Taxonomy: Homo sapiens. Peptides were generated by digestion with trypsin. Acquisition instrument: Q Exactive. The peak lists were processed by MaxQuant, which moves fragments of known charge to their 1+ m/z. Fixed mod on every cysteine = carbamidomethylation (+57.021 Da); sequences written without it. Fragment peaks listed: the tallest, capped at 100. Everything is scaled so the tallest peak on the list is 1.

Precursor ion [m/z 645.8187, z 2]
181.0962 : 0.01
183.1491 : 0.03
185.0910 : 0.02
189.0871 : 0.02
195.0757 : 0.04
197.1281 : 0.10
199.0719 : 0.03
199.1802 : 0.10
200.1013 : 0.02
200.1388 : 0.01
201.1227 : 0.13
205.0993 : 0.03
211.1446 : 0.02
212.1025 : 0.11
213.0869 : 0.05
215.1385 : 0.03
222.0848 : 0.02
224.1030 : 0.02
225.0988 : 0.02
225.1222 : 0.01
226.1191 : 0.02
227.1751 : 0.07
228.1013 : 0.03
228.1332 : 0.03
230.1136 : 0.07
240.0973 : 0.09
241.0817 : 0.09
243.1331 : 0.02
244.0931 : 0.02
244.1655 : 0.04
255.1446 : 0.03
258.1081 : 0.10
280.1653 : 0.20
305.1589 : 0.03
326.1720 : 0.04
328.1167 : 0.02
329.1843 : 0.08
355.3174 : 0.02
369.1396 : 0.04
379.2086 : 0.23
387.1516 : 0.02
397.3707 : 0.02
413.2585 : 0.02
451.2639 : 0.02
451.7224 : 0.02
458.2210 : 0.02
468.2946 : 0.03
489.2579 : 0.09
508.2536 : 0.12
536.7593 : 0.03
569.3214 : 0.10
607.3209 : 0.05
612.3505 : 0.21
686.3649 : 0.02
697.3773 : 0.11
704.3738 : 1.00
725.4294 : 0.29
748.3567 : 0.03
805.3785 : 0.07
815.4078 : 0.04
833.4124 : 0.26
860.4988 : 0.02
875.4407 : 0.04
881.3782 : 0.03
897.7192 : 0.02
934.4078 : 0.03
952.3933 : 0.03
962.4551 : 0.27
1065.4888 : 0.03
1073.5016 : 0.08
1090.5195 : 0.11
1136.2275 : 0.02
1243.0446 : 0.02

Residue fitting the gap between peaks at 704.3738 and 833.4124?
Observed difference: 129.0386. Matching residue: glutamate (E). Residue mass: 129.0426.

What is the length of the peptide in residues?
11 residues.

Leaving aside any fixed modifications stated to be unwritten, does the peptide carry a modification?
Negative.

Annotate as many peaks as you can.
379.2086  y3 +GFR
508.2536  y4 +E
607.3209  y5 +V
704.3738  y6 +P
833.4124  y7 +E
962.4551  y8 +E
1090.5195  y9 +Q
201.1227  b2 +SL
329.1843  b3 +Q
458.2210  b4 +E
305.1589  y2-NH3
686.3649  y6-H2O
815.4078  y7-H2O
1073.5016  y9-NH3
536.7593  y9-H2O++
197.1281  int. PV
205.0993  int. GF
230.1136  int. QE-CO
240.0973  int. QE-H2O
258.1081  int. QE
326.1720  int. EPV
369.1396  int. QEE-H2O
387.1516  int. QEE

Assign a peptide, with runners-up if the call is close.
* SLQEEPVEGFR [0.99]

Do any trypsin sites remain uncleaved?
No site was missed.